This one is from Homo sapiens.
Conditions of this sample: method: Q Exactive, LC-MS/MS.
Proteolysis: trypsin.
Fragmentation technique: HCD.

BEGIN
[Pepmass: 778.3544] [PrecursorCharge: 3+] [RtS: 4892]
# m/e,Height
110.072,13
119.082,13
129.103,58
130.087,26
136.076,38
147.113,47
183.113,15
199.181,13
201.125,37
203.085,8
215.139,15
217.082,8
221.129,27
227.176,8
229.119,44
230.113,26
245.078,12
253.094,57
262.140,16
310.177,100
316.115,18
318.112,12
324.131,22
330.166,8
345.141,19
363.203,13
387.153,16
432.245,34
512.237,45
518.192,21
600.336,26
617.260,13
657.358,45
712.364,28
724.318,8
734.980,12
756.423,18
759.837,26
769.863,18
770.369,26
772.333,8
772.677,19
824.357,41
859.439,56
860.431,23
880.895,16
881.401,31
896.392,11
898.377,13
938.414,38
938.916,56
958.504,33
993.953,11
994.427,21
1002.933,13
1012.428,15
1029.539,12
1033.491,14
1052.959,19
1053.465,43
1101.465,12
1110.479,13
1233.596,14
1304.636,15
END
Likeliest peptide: IDTQDIEASHYRGYGN(deam)SDYK
Probability correct: 99%
Monoisotopic mass: 2332.0244 Da | Precursor mass error: +7.3 ppm | Explained intensity: 50% | Bond coverage: 11 of 19 | Protein match: Complement C5 (C5, P01031) | Location: 1381-1400 | Taxon: Homo sapiens | Order not shown by the fragments: S9-N16, S17-D18
Peak annotations: 110.07 is immonium H, 129.10 is y1-18, 130.09 is y1-17, 136.08 is immonium Y, 147.11 is y1, 201.13 is a2, 229.12 is b2, 310.18 is y2, 330.17 is b3, 345.14 is DTQ internal, 512.24 is y4, 724.32 is y12^2, 759.84 is y13^2, 772.68 is precursor-17^3, 824.36 is y14^2, 880.90 is y15^2, 881.40 is y15^2 isotope, 938.41 is y16^2, 938.92 is y16^2 isotope, 1012.43 is b18^2, 1052.96 is y18^2, 1053.47 is y18^2 isotope, 1101.47 is y19-18^2, 1110.48 is y19^2